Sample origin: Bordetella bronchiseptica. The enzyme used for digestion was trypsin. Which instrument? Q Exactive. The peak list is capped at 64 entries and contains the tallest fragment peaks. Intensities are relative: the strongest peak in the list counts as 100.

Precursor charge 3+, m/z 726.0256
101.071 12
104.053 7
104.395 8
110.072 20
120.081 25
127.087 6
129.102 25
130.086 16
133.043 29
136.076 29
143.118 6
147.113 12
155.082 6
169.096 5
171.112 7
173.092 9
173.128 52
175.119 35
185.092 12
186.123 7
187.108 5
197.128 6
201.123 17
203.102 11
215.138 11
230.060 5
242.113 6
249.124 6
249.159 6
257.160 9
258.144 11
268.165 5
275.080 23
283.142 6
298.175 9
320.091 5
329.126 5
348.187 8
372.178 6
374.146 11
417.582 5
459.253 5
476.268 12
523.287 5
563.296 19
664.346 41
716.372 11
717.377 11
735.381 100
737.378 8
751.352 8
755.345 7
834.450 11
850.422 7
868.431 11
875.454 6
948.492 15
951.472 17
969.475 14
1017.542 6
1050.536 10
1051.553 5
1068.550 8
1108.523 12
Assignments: 735.381: y7, 173.128: a2, 664.346: y6, 175.119: y1, 133.043: imm(C(cam)), 275.080: internal C(+57.02)N, 110.072: imm(H), 563.296: y5, 201.123: b2, 951.472: b9-H2O, 948.492: y9, 969.475: b9, 476.268: y4, 1108.523: y10, 101.071: imm(Q), 717.377: y7-H2O, 834.450: y8, 258.144: b3, 374.146: internal VC(+57.02)N, 868.431: b8, 215.138: internal TL, 1050.536: b10-H2O, 173.092: internal AT, 257.160: y2-NH3, 1068.550: b10, 104.053: imm(M), 171.112: internal LG, 755.345: b7, 850.422: b8-H2O, 155.082: internal AT-H2O, 197.128: internal TL-H2O, 143.118: internal LG-CO
Candidate sequences: {"SLGMQHTLTVC(+57.02)NVATSAMVR": "99%"}
Formula: C89H154N28O29S3 | Precursor mass error: -2.2 ppm | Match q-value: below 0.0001 | From protein: Glutamine--fructose-6-phosphate aminotransferase [isomerizing] (glmS, Q7WE36) | Organism: Bordetella bronchiseptica